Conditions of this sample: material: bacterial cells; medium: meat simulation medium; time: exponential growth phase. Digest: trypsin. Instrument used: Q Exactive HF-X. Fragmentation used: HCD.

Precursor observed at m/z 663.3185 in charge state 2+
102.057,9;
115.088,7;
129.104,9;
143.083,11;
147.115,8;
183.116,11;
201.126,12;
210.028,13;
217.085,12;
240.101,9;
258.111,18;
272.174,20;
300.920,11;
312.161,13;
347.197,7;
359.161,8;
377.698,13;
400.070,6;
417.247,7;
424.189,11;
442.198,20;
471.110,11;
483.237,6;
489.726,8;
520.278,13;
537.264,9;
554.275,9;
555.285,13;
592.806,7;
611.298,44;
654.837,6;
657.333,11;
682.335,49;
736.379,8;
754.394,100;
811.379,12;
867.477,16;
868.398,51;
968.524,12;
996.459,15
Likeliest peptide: LSEQGEAGAN[Ammonia-loss]GGPR
How sure: moderate, 70%
Alternative assignments: none of these - very weak, 30%
Labelled peaks:
* 102.06 = E immonium
* 183.12 = b2-18
* 201.13 = b2
* 240.10 = internal GEA-18
* 258.11 = internal GEA
* 272.17 = y2
* 312.16 = b3-18
* 483.24 = y5
* 489.73 = y11-18^2
* 554.28 = y6
* 611.30 = y7
* 682.34 = y8
* 811.38 = y9
* 868.40 = y10
* 996.46 = y11